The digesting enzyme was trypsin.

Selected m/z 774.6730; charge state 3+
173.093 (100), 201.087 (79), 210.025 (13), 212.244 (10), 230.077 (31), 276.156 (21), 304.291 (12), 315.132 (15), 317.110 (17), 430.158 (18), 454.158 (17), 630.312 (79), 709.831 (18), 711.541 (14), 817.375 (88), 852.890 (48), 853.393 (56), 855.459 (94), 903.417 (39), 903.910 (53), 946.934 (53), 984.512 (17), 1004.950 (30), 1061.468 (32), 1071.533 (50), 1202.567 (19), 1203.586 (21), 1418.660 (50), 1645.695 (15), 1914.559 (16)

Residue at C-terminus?
That is lysine (K).

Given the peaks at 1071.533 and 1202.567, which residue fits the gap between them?
With a residue mass of 131.040, methionine (M) matches the gap of 131.034.

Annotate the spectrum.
{"y2 +EK": 276.16, "y5 +PQE": 630.31, "y7 +PK": 855.46, "y9 +SE": 1071.53, "y10 +M": 1202.57, "y12 +SE": 1418.66, "y12++": 709.83, "y14++ +SQ": 817.38, "y15++ +A": 852.89, "y16++ +T": 903.42, "y17++ +S": 946.93, "y19++ +ND": 1061.47, "b2 +AE": 201.09, "b3 +N": 315.13, "b4 +D": 430.16, "a2": 173.09, "int. ND": 230.08, "int. NDS": 317.11, "y15++ isotope": 853.39, "y16++ isotope": 903.91}

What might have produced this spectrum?
AENDSTASQSEMSEPKPQEEK
Confidence: 0.98
Not ruled out: nothing close

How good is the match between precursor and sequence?
Calc. m/z 774.6728, error +0.3 ppm.

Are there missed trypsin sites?
The peptide contains none.